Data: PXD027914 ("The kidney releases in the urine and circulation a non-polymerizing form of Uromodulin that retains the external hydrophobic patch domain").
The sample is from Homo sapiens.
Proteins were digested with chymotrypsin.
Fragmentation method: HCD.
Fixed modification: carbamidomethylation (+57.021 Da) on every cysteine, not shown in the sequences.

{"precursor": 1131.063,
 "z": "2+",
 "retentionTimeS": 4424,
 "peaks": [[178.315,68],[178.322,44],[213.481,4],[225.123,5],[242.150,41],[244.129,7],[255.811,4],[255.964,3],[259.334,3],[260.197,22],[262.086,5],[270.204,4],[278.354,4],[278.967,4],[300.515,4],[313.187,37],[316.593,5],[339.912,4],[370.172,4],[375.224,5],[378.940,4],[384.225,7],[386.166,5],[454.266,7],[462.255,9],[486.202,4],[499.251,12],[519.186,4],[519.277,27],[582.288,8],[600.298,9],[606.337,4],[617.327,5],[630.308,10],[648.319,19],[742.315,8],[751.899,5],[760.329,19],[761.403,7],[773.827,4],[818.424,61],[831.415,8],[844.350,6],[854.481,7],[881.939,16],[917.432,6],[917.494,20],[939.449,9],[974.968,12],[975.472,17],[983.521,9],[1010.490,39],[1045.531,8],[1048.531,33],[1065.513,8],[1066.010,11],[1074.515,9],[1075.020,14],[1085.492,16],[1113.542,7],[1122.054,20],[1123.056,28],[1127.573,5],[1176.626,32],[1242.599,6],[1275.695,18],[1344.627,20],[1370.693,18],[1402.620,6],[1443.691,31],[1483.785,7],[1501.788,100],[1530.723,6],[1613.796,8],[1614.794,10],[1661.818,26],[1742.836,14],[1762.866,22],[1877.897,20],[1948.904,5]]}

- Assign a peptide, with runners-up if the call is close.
  LQAADTCPEVKMVGLEGSDKL
P(correct): 0.99

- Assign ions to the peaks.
  - b2-17, 225.123
- b2, 242.150
- internal DK, 244.129
- y2, 260.197
- internal TC, 262.086
- b3, 313.187
- y3, 375.224
- b4, 384.225
- internal QAAD, 386.166
- internal PEVK, 454.266
- y4, 462.255
- internal CPEV, 486.202
- b5, 499.251
- y5, 519.277
- b6-18, 582.288
- b6, 600.298
- y6-18, 630.308
- y6, 648.319
- b7-18, 742.315
- b7, 760.329
- y7, 761.403
- y8, 818.424
- y15^2, 831.415
- y16^2, 881.939
- y9, 917.494
- y17^2, 939.449
- y18^2, 974.968
- y18^2 13C, 975.472
- y19^2, 1010.490
- y10, 1048.531
- b20^2, 1065.513
- y20-17^2, 1066.010
- y20^2, 1074.515
- y20^2 13C, 1075.020
- b10, 1085.492
- parent-18^2, 1122.054
- y11, 1176.626
- y12, 1275.695
- b12, 1344.627
- b13, 1443.691
- y14-18, 1483.785
- y14, 1501.788
- b15, 1613.796
- b15 13C, 1614.794
- y15, 1661.818
- b16, 1742.836
- y16, 1762.866
- y17, 1877.897

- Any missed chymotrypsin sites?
  missed=2; after L1 and L15.